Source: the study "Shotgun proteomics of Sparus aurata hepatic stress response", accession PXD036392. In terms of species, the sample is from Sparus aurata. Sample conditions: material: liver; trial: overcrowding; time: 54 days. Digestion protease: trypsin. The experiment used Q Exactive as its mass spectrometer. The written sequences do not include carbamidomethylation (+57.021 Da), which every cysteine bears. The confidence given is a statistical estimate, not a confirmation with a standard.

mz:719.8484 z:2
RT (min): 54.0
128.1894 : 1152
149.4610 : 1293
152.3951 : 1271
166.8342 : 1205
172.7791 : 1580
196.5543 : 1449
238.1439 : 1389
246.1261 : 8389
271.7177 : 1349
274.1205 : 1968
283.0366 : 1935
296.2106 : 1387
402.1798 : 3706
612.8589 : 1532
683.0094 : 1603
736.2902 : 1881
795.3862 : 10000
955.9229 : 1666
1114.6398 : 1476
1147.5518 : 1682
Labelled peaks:
246.1261	a2
274.1205	b2
402.1798	b3
795.3862	y7
1147.5518	y10-H2O
Candidate: CLQEIPAETSYK
Confidence: probable, 90%
Calculated monoisotopic mass: 1437.6810 Da
Intensity explained: 54%
Bonds covered: 3 of 11
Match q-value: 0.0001